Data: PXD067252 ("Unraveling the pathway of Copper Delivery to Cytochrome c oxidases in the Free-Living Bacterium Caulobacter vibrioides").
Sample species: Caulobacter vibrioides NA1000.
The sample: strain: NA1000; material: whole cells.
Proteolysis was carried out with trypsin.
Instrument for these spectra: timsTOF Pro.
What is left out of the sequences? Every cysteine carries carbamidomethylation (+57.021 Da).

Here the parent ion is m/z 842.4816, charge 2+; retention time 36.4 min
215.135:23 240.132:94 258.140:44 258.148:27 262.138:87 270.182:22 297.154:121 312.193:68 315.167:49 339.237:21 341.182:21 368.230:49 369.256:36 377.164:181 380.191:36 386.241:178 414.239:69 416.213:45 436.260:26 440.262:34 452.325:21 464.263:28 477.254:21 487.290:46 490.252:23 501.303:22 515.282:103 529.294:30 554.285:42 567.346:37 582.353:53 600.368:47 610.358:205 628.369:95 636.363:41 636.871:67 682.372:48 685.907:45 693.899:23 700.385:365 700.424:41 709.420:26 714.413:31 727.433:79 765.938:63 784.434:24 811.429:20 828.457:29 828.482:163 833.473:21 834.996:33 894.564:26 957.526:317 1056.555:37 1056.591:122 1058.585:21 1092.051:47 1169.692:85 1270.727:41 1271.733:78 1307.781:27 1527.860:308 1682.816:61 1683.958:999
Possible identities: {"GVTGVTLVEKPLLDDK": "very strong"}
Modifications: none
Formula: C75H130N18O25
Monoisotopic mass: 1682.9455 Da
Precursor mass error: +1.9 ppm
Bonds covered: 12 of 15
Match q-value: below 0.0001
Source protein: Hypoxia negative feedback regulator FixT (fixT, A0A0H3C7T7)
Species: Caulobacter vibrioides
Neutral mass: 1682.949 Da
Interpreted peaks:
215.135 23 ?
240.132 94 b3-H2O
258.140 44 ?
258.148 27 b3
262.138 87 y2
270.182 22 ?
297.154 121 b4-H2O
312.193 68 ?
315.167 49 b4
339.237 21 KPL internal
341.182 21 ?
368.230 49 ?
369.256 36 ?
377.164 181 y3
380.191 36 ?
386.241 178 a5
414.239 69 b5
416.213 45 ?
436.260 26 ?
440.262 34 ?
452.325 21 KPLL internal
464.263 28 ?
477.254 21 ?
487.290 46 a6
490.252 23 y4
501.303 22 ?
515.282 103 b6
529.294 30 ?
554.285 42 PLLDD internal
567.346 37 ?
582.353 53 ?
600.368 47 a7
610.358 205 b7-H2O
628.369 95 b7
636.363 41 ?
636.871 67 ?
682.372 48 y6-H2O
685.907 45 ?
693.899 23 ?
700.385 365 y6
700.424 41 ?
709.420 26 b8-H2O
714.413 31 ?
727.433 79 b8
765.938 63 ?
784.434 24 ?
811.429 20 ?
828.457 29 ?
828.482 163 y7
833.473 21 p-H2O(2+)
834.996 33 ?
894.564 26 ?
957.526 317 y8
1056.555 37 ?
1056.591 122 y9
1058.585 21 ?
1092.051 47 ?
1169.692 85 y10
1270.727 41 y11
1271.733 78 ?
1307.781 27 b13
1527.860 308 y14
1682.816 61 ?
1683.958 999 p